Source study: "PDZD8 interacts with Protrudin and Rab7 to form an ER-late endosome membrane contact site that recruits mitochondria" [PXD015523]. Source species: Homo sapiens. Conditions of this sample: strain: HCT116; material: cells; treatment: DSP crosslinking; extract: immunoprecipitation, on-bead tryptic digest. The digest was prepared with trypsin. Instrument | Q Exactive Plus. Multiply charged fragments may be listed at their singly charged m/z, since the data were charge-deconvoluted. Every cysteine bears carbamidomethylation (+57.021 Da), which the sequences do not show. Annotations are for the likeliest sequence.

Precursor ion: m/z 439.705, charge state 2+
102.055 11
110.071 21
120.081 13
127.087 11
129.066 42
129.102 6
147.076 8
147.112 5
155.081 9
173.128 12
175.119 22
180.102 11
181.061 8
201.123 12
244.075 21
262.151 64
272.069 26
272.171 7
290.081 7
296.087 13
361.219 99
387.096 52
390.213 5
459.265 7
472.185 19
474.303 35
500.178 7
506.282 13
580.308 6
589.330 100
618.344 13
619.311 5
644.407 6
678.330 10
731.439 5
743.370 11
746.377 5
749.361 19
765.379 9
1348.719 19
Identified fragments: y1 +R 175.119 | y2 +S 262.151 | y3 +V 361.219 | y4 +I 474.303 | y5 +D 589.330 | y6 +C 749.361 | b2 +EC 290.081 | b2-H2O 272.069 | b3-H2O 387.096 | b4-H2O 500.178 | a1 102.055
Proposed peptides:
  ECDIVSR (99%)
Modifications: only the fixed ones
Molecular formula: C34H59N11O14S
Monoisotopic mass: 877.3964 Da
Matched intensity: 57%
Bonds covered: 6 of 6
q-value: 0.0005
Protein match: CLIP-associating protein 1 (CLASP1, Q7Z460)
Position in protein: 1211-1217
Protein's organism: Homo sapiens
Observed mass: 877.395 Da